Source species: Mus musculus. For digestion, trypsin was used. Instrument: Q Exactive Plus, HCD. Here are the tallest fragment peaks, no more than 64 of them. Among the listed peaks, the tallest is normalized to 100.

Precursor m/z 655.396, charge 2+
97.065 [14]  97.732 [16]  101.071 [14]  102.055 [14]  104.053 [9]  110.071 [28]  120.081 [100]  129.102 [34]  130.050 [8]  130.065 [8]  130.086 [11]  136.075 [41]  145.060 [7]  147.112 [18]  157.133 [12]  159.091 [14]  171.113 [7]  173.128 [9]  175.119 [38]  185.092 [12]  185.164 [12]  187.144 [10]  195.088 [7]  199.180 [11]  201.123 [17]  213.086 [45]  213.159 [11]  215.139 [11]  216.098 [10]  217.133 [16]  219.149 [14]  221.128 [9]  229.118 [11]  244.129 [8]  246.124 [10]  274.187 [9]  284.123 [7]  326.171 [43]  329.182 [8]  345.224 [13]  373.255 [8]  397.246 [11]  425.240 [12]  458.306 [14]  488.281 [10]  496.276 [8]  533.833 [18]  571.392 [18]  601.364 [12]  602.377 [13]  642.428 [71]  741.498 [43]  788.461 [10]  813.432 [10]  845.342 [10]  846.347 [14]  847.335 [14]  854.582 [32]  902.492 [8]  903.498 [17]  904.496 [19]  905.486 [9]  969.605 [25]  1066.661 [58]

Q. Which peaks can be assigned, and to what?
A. 175.12 y1, 274.19 y2, 345.22 y3, 458.31 y4, 571.39 y5, 642.43 y6, 741.50 y7, 854.58 y8, 969.61 y9, 1066.66 y10, 533.83 y10++, 145.06 b2, 244.13 b3, 326.17 internal PDL, 425.24 internal VPDL, 496.28 internal PDLVA

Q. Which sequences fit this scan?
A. SGVPDLVALLAVR (prob. 99%)

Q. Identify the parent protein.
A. PNMA family member 8B (Pnma8b, G3X9N3), residues 282 to 294.

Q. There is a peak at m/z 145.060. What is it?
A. Assignment for m/z 145.060: b2, i.e. the first 2 residues (SG), charge 1+.